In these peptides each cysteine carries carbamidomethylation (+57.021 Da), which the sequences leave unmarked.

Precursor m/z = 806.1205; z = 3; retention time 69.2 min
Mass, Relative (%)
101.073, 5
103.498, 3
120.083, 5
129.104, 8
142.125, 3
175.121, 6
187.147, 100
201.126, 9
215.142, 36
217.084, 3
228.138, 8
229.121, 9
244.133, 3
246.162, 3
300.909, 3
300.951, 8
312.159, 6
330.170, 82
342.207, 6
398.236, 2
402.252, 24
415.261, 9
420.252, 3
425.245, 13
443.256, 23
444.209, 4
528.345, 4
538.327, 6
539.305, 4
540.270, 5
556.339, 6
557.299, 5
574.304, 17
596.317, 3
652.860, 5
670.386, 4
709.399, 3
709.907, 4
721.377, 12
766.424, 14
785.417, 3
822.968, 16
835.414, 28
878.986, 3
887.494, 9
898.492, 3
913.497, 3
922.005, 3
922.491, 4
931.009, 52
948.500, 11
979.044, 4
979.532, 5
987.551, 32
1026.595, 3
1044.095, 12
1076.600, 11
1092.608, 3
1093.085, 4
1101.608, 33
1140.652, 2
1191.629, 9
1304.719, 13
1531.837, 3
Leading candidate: TLDLLSELNILDKINFGDGVAR - confident
Modifications: none; Formula: C107H178N28O35; Calculated monoisotopic mass: 2415.3009 Da; Error: +16.0 ppm; Explained intensity: 90%; Bonds covered: 18 of 21; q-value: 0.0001; Observed mass: 2415.340 Da; Order not fixed by the main ion series: T1-L2, G17-D18, G19-V20
Explained peaks:
ion	m/z
a2	187.147
b3	330.170
y17 2+	931.009
b2	215.142
y20 2+	1101.608
y18 2+	987.551
y8	835.414
y4	402.252
b4	443.256
y6	574.304
y15 2+	822.968
y14 2+	766.424
y12	1304.719
b4-H2O	425.245
y7	721.377
y19 2+	1044.095
y9	948.500
y10	1076.600
internal LD	229.121
y16 2+	887.494
internal LS	201.126
y11	1191.629
a4	415.261
internal LN	228.138
internal LDL	342.207
b5-H2O	538.327
b3-H2O	312.159
b5	556.339
y1	175.121
y12 2+	652.860
imm F	120.083
a5	528.345
y17-NH3 2+	922.491
y18-NH3 2+	979.044
y20-NH3 2+	1093.085
y13 2+ M+1	709.907
y13 2+	709.399
internal SE	217.084
internal DK	244.133
y14	1531.837
y11 2+	596.317
y16-NH3 2+	878.986
y17-H2O 2+	922.005
y2	246.162
y20-H2O 2+	1092.608

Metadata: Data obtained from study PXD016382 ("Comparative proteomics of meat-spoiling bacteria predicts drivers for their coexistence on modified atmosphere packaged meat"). The sample was digested using trypsin. Instrument and fragmentation method: Q Exactive HF-X, HCD.